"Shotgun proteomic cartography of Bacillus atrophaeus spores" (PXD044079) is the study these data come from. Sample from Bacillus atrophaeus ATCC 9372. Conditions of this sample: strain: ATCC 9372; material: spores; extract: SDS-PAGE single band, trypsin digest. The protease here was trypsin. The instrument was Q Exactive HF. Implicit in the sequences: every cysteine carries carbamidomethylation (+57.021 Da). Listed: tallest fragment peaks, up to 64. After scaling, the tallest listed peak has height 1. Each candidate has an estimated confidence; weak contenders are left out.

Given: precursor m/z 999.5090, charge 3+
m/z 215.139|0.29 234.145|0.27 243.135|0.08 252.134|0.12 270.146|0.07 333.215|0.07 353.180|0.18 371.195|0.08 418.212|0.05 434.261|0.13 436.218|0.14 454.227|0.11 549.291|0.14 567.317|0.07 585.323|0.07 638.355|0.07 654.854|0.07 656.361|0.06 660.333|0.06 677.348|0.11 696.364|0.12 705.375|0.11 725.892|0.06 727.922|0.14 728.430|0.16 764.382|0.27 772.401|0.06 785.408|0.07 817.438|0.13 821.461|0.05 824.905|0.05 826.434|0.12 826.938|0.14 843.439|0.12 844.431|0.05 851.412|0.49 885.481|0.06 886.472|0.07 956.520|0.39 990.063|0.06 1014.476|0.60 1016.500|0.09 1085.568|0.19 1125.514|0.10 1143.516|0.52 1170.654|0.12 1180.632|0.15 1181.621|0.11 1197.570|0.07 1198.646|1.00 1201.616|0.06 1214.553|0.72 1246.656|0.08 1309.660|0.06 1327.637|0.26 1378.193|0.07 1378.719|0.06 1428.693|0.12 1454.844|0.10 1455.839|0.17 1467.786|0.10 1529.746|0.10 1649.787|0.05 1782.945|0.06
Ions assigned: [(215.139, "a2"), (234.145, "y2"), (243.135, "b2"), (252.134, "PTA-H2O internal"), (270.146, "PTA internal"), (333.215, "y3"), (371.195, "PTAT internal"), (434.261, "y4"), (549.291, "y5"), (585.323, "PTATTL internal"), (677.348, "y6"), (725.892, "b13-NH3²⁺"), (764.382, "y7"), (772.401, "b6"), (826.434, "b15-H2O²⁺"), (826.938, "b15-NH3²⁺"), (851.412, "y8"), (885.481, "b7"), (1014.476, "y9"), (1085.568, "b9"), (1125.514, "y10-H2O"), (1143.516, "y10"), (1170.654, "a10"), (1180.632, "b10-H2O"), (1181.621, "b10-NH3"), (1198.646, "b10"), (1214.553, "y11"), (1327.637, "y12"), (1378.719, "b12-H2O"), (1428.693, "y13"), (1467.786, "b13"), (1529.746, "y14"), (1782.945, "b16")]
Top hit: EIPFERLEALPTATTLAEYSSQDTVSK
Confidence: 98%
PTMs: none; Calculated mass: 2995.5026 Da; Mass error: +0.9 ppm; Backbone bonds with an ion: 18 of 26; Source protein: Zinc finger DksA/TraR C4-type domain-containing protein (BATR1942_13230, A0ABN3ZFH5); Protein positions: 100-126; Organism: Bacillus atrophaeus; Neutral mass: 2995.505 Da